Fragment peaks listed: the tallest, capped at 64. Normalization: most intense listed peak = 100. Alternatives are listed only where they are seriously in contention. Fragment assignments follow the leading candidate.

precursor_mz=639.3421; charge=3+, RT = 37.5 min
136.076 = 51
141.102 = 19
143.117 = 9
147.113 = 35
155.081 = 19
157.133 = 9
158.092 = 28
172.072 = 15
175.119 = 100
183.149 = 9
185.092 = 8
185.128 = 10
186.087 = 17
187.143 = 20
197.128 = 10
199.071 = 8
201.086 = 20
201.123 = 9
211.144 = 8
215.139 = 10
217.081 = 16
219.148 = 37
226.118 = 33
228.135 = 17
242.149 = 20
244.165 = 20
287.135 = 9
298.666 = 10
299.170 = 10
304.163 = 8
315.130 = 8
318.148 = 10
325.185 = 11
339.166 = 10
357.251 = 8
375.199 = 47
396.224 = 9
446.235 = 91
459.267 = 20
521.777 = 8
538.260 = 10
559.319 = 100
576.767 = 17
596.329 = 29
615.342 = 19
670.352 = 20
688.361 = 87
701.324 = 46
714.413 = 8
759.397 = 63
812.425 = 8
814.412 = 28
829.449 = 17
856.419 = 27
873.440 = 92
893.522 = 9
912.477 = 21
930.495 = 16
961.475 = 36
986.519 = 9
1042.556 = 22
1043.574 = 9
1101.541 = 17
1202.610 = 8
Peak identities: [(175.12, "y1 +R"), (304.16, "y2 +E"), (375.20, "y3 +A"), (446.24, "y4 +A"), (559.32, "y5 +L"), (688.36, "y6 +E"), (759.40, "y7 +A"), (873.44, "y8 +N"), (986.52, "y9 +L"), (1202.61, "y11 +DT"), (615.34, "b5"), (714.41, "b6 +V"), (829.45, "b7 +D"), (930.50, "b8 +T"), (1043.57, "b9 +L"), (158.09, "y1-NH3"), (287.14, "y2-NH3"), (670.35, "y6-H2O"), (856.42, "y8-NH3"), (299.17, "b5-H2O++"), (912.48, "b8-H2O"), (157.13, "internal-LA-CO"), (185.13, "internal-LA"), (186.09, "internal-NA"), (187.14, "internal-TL-CO"), (197.13, "internal-TL-H2O"), (199.07, "internal-DT-H2O"), (201.09, "internal-AE"), (215.14, "internal-TL"), (217.08, "internal-DT"), (228.14, "internal-QV"), (242.15, "internal-LQ"), (315.13, "internal-NAE")]
Proposed sequence: (carb)-KTTLQVDTLNAELAAER
Confidence: 99%
Alternatives: none found
Modified residues: carbamylation on the N-terminus | Formula: C80H138N24O30 | Theoretical neutral mass: 1915.0011 Da | Error: +1.8 ppm | Share of listed intensity explained: 62% | Measured neutral mass: 1915.004 Da | Order not fixed by the main ion series: K1-Q5

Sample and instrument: Organism of origin: Homo sapiens. The sample: material: lung tissue; clinical group: lung squamous cell carcinoma tumor; method: label-free LC-MS/MS, Q Exactive, basic reversed-phase fractionation; fraction: bRPLC fraction 12. Enzymatic digestion was performed using trypsin. Ions fragmented via HCD.